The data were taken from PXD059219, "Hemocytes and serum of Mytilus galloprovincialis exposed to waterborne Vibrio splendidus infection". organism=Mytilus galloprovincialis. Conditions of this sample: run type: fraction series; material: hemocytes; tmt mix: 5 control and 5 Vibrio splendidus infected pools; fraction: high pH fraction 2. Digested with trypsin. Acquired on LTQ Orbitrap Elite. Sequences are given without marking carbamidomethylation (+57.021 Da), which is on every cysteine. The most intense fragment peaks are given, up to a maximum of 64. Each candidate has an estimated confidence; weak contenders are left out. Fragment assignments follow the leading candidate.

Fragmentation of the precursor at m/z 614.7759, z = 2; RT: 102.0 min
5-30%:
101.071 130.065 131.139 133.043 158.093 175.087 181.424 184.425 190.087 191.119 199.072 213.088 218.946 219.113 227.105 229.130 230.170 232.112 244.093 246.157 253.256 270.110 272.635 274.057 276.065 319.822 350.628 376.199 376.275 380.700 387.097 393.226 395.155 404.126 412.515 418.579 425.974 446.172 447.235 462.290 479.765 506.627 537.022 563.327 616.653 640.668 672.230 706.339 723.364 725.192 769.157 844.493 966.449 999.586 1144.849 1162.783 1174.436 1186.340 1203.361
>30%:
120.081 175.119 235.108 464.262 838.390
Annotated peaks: 175.119 y1, 246.157 y2, 393.226 y3, 464.262 y4, 563.327 y5, 723.364 y6, 838.390 y7, 966.449 y8, 158.093 y1-NH3, 229.130 y2-NH3, 376.199 y3-NH3, 447.235 y4-NH3, 706.339 y6-NH3, 235.108 a2, 191.119 internal-AF-CO, 219.113 internal-AF, 244.093 internal-QD, 276.065 internal-DC, 404.126 internal-QDC, 446.172 internal-DCVA, 101.071 Imm-Q, 120.081 Imm-F, 133.043 Imm-C(cam)
Suggested sequence: DFQDCVAFAR
Certainty: confident, 99%
Not ruled out: none found
Modifications: only the fixed ones
Elemental formula: C53H77N15O17S
Theoretical neutral mass: 1227.5343 Da
Explained intensity: 58%